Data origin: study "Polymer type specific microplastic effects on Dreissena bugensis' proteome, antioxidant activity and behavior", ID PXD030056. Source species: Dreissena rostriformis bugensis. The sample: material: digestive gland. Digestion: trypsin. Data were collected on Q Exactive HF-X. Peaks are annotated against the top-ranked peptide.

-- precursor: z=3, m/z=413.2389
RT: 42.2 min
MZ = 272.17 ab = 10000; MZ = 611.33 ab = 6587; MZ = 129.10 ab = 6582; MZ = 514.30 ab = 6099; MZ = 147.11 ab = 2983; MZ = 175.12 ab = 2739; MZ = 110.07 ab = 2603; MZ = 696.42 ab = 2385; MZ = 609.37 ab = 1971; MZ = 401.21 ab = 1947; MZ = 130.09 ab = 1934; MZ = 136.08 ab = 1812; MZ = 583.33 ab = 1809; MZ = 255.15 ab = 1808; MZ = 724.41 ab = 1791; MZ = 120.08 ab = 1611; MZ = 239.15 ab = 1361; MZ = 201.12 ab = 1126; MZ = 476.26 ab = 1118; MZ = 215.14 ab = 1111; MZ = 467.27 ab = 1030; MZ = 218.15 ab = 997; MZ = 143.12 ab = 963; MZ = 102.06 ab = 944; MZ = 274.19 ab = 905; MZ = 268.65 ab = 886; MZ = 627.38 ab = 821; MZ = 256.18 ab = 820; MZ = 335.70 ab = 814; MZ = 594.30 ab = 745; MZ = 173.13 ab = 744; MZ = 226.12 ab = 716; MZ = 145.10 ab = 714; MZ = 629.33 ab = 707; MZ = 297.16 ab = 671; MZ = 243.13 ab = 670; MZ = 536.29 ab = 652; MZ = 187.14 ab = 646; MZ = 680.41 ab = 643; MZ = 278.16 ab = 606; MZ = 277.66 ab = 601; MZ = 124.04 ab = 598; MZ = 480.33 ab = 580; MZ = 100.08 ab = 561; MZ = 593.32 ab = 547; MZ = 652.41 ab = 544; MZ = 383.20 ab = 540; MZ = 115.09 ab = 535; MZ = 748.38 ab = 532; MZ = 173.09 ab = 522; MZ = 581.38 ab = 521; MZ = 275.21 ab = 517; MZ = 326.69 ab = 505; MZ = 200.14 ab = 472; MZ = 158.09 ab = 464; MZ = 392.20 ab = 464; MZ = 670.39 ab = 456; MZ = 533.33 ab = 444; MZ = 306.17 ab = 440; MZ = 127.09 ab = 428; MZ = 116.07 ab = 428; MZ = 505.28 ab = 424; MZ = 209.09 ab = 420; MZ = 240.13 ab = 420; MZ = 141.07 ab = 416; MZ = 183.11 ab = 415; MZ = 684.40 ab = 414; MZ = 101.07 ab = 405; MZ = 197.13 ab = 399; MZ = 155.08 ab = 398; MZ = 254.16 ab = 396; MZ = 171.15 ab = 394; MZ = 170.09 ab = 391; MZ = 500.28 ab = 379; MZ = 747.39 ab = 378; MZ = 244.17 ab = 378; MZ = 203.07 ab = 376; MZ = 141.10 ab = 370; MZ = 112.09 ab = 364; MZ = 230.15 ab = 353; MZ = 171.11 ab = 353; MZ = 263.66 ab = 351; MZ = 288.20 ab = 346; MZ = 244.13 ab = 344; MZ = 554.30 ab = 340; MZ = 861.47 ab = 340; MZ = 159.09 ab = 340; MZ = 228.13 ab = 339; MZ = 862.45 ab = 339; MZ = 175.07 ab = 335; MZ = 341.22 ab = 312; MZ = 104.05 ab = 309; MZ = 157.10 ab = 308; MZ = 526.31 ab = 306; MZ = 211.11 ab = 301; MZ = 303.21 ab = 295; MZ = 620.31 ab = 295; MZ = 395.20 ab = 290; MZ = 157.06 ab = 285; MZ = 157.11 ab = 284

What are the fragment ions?
175.12	y1 +R
272.17	y2 +P
401.21	y3 +E
514.30	y4 +I
627.38	y5 +I
684.40	y6 +G
256.18	b2 +VR
467.27	b4 +PN
554.30	b5 +S
277.66	b5++
611.33	b6 +G
306.17	b6++
724.41	b7 +I
157.11	y1-H2O
158.09	y1-NH3
254.16	y2-H2O
255.15	y2-NH3
383.20	y3-H2O
609.37	y5-H2O
239.15	b2-NH3
120.08	b2-NH3++
536.29	b5-H2O
268.65	b5-H2O++
593.32	b6-H2O
594.30	b6-NH3
297.16	b6-H2O++
526.31	a5
583.33	a6
696.42	a7
143.12	GI-CO internal
171.11	GI internal
215.14	IE-CO internal
243.13	IE internal
102.06	immonium E
112.09	immonium R-NH3

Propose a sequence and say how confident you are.
VRPNSGIIEPR
Assignment confidence: 99%

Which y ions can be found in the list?
y1, y2, y3, y4, y5 and y6.

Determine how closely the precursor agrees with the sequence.
The m/z calculates to 413.2386, so the error is +0.8 ppm.

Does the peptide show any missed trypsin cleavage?
No site was missed.

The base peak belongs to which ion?
The signal at m/z 272.17 corresponds to y2, namely the last 2 residues (PR), charge 1+.